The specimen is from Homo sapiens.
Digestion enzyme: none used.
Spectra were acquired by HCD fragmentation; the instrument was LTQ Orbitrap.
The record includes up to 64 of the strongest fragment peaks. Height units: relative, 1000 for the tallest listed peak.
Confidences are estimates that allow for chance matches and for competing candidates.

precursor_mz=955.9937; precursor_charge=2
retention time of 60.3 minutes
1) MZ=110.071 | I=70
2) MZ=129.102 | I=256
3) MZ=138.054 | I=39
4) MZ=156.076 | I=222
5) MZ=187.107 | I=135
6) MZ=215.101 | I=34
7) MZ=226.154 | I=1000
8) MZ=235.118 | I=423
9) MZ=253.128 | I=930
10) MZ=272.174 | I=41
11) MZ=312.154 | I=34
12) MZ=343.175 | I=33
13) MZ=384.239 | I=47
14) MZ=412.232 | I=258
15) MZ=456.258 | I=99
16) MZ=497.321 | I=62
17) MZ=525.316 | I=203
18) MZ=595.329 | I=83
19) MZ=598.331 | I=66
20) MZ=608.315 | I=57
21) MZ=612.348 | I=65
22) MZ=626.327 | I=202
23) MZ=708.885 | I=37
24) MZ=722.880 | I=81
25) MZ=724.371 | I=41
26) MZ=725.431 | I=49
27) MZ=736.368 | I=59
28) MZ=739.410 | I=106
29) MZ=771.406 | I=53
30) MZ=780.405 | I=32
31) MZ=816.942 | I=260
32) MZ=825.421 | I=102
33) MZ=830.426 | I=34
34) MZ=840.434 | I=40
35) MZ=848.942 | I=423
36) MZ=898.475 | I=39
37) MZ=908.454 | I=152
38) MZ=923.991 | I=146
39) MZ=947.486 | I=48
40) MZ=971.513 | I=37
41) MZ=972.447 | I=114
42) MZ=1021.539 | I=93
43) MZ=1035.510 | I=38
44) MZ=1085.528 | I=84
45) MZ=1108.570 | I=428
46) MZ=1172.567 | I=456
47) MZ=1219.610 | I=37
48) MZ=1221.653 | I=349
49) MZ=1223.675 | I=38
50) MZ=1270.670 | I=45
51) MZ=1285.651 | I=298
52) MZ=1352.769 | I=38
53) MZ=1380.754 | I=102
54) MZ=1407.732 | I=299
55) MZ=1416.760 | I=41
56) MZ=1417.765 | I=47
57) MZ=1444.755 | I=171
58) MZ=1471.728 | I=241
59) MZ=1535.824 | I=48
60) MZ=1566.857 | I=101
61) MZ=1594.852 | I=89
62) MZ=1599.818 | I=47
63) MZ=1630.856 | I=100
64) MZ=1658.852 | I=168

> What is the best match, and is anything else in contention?
DVPKWISIM(ox)TERSVPH [almost certain]

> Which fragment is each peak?
110.071 -> imm H | 156.076 -> y1 | 187.107 -> a2 | 215.101 -> b2 | 226.154 -> internal PK | 235.118 -> y2-18 | 253.128 -> y2 | 312.154 -> b3 | 412.232 -> internal PKW | 525.316 -> internal PKWI | 595.329 -> y5 | 598.331 -> a5 | 608.315 -> b5-18 | 612.348 -> internal PKWIS | 626.327 -> b5 | 724.371 -> y6 | 725.431 -> internal PKWISI | 736.368 -> y12^2 | 739.410 -> b6 | 816.942 -> y14-64^2 | 825.421 -> y7 | 840.434 -> y14-17^2 | 848.942 -> y14^2 | 898.475 -> y15^2 | 908.454 -> y8-64 | 923.991 -> precursor-64^2 | 972.447 -> y8 | 1021.539 -> y9-64 | 1085.528 -> y9 | 1108.570 -> y10-64 | 1172.567 -> y10 | 1221.653 -> y11-64 | 1285.651 -> y11 | 1407.732 -> y12-64 | 1471.728 -> y12 | 1535.824 -> y13-64 | 1594.852 -> b14-64 | 1599.818 -> y13 | 1630.856 -> a14 | 1658.852 -> b14